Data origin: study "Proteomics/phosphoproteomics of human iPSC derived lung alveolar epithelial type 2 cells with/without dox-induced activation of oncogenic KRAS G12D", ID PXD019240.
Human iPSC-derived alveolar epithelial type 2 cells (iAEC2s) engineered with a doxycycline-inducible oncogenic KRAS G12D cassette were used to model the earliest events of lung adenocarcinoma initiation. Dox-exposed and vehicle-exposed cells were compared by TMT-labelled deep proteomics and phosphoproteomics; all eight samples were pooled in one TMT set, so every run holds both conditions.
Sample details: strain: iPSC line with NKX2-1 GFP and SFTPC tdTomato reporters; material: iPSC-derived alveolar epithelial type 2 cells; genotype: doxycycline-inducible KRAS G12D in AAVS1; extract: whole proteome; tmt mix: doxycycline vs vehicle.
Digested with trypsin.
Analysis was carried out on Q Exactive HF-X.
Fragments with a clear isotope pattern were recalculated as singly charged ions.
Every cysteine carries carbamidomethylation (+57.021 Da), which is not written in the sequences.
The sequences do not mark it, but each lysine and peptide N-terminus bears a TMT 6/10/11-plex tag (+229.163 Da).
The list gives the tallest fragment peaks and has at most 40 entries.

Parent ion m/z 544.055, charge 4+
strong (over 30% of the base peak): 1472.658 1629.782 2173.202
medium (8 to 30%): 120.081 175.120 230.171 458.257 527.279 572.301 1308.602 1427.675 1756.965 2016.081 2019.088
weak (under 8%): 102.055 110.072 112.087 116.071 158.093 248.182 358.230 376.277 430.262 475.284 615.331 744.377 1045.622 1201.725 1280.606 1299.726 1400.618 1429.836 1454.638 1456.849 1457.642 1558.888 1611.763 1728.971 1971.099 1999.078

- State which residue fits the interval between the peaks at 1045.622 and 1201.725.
  The match is arginine (R): gap 156.103, residue mass 156.101.

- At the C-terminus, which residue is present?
  R = arginine.

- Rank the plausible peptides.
  QQEELDRKAAELER (confident, 99%)

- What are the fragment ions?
  E immonium	102.055
R-NH3 immonium	112.087
y1-NH3	158.093
y1	175.120
tag ion	230.171
b1	358.230
b3	615.331
b4	744.377
y7	1045.622
y8	1201.725
y9-NH3	1299.726
y10	1429.836
y11	1558.888
a11	1728.971
b11	1756.965
a13	1971.099
b13	1999.078
parent	2173.202

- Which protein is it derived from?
  Secretory carrier-associated membrane protein 2 (SCAMP2, O15127), residues 88 to 101.

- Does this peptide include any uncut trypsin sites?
  The sequence shows 2: after R7 and K8.

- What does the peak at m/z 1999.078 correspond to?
  Ion b13 is the peak at m/z 1999.078: the first 13 residues (QQEELDRKAAELE), charge 1+.

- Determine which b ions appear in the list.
  b1, b3, b4, b11 and b13.